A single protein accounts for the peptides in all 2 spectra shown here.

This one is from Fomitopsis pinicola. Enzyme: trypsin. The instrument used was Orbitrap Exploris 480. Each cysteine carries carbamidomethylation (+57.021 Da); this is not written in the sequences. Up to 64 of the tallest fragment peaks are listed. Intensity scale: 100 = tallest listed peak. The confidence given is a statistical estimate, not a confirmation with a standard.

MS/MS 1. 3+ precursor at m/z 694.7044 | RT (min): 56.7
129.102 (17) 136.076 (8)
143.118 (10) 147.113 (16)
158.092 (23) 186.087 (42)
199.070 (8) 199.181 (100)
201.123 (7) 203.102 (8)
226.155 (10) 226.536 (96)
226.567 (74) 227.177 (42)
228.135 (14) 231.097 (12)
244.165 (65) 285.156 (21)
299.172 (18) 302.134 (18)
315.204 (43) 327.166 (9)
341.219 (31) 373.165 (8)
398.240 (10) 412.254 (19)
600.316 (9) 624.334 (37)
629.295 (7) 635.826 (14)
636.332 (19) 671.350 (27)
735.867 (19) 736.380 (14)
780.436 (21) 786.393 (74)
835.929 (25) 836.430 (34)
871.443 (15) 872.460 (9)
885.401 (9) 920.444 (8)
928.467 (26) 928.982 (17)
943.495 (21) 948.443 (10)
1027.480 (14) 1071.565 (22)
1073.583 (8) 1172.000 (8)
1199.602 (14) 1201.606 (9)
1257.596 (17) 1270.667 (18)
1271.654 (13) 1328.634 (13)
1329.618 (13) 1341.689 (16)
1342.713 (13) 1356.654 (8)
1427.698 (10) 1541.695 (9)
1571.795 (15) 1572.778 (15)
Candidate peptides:
* LLNAVTEAAQQYRPPDAPK [firm]
Matched peaks: 147.11 [y(1)], 244.17 [y(2)], 315.20 [y(3)], 624.33 [y(6)], 780.44 [y(7)], 943.50 [y(8)], 1071.57 [y(9)], 1199.60 [y(10)], 600.32 [y(10)^2+], 1270.67 [y(11)], 635.83 [y(11)^2+], 1341.69 [y(12)], 671.35 [y(12)^2+], 735.87 [y(13)^2+], 1571.80 [y(14)], 786.39 [y(14)^2+], 835.93 [y(15)^2+], 871.44 [y(16)^2+], 928.47 [y(17)^2+], 227.18 [b(2)], 341.22 [b(3)], 412.25 [b(4)], 129.10 [y(1)-H2O], 226.16 [y(2)-H2O], 199.18 [a(2)], 158.09 [int NA-CO], 186.09 [int NA], 201.12 [int VT], 203.10 [int TE-CO], 228.14 [int LN], 231.10 [int TE], 285.16 [int NAV], 299.17 [int LNA], 302.13 [int TEA], 398.24 [int LNAV], 136.08 [imm Y], 636.33 [y(11)^2+ iso1], 836.43 [y(15)^2+ iso1]

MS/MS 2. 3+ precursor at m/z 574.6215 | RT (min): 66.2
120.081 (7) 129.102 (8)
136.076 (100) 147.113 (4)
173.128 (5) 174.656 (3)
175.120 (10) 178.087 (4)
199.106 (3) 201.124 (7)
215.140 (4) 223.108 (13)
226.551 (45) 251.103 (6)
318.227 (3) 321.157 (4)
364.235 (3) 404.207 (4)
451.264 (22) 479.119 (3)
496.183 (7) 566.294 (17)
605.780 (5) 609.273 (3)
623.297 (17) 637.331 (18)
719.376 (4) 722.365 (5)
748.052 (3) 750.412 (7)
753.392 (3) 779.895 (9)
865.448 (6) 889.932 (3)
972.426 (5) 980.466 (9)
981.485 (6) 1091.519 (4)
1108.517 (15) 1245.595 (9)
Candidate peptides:
* YSLIHQDDLADLYR [firm]
Matched peaks: 175.12 [y(1)], 451.26 [y(3)], 566.29 [y(4)], 637.33 [y(5)], 750.41 [y(6)], 865.45 [y(7)], 980.47 [y(8)], 1108.52 [y(9)], 1245.60 [y(10)], 623.30 [y(10)^2+], 779.90 [y(13)^2+], 251.10 [b(2)], 972.43 [b(8)], 321.16 [y(2)-NH3], 1091.52 [y(9)-NH3], 223.11 [a(2)], 173.13 [int SL-CO], 201.12 [int SL], 364.24 [int LIH], 136.08 [imm Y]

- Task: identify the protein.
  NAD-binding protein (FOMPIDRAFT_69056, S8G4H9, Fomitopsis schrenkii).

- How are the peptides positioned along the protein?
  LLNAVTEAAQQYRPPDAPK (83-101), YSLIHQDDLADLYR (190-203).

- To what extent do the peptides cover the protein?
  That is 33 of 306 residues, so 11%.